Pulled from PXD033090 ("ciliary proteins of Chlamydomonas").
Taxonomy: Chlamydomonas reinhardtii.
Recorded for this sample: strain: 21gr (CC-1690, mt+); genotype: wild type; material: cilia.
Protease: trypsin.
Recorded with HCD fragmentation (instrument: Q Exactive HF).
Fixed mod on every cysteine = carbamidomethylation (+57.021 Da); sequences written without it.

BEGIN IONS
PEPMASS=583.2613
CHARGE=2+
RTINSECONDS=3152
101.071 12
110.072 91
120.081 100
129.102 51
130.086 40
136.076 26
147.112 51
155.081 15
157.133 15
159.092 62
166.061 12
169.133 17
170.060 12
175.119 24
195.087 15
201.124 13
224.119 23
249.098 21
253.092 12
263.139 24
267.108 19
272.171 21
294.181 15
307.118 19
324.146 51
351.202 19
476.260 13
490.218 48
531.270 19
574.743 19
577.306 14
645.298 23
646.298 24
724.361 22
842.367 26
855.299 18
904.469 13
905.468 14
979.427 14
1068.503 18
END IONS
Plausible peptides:
1) WHDDFNGFK	0.90
Mods: none; Elemental formula: C55H68N14O15; Calculated monoisotopic mass: 1164.4989 Da; Explained intensity: 58%; Backbone bonds with an ion: 5 of 8; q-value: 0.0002; Protein match: Dynein-1-beta heavy chain, flagellar inner arm I1 complex (DHC10, Q9MBF8); Residues: 489-497; Organism: Chlamydomonas reinhardtii; Measured neutral mass: 1164.508 Da
Peak labels: y1 = 147.112 | y2 = 294.181 | y3 = 351.202 | y7 = 842.367 | y8 = 979.427 | y8^2 = 490.218 | b2 = 324.146 | y1-H2O = 129.102 | y1-NH3 = 130.086 | b7-NH3 = 855.299 | prec-NH3^2 = 574.743 | internal HD = 253.092 | immonium H = 110.072 | immonium F = 120.081 | immonium W = 159.092